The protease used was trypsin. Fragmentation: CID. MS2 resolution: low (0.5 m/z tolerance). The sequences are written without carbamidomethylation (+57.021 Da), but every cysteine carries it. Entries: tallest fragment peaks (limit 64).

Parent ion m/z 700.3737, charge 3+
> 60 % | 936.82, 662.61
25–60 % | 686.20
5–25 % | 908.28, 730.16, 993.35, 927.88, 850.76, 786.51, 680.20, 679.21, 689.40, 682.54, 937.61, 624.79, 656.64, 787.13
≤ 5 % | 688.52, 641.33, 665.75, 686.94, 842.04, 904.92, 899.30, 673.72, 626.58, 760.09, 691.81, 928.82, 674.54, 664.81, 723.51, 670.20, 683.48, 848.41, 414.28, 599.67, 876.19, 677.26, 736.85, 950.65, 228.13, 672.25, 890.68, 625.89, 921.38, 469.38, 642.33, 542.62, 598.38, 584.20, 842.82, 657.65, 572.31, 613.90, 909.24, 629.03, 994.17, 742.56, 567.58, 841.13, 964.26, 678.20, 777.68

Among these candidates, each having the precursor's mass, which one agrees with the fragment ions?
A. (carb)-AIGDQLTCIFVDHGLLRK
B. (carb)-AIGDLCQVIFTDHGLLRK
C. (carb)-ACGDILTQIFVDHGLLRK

It's A: (carb)-AIGDQLTCIFVDHGLLRK. Matching b and y ions: 17 for A, 9 for B and 9 for C.

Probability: 0.85
Labelled peaks:
- b6, 641.33
- b6 iso1, 642.33
- y17^3+, 662.61
- y6, 723.51
- y12^2+, 730.16
- y14^2+, 850.76
- y15^2+, 908.28
- y16-H2O^2+ or y16-NH3^2+, 927.88
- y16^2+, 936.82
- y17^2+, 993.35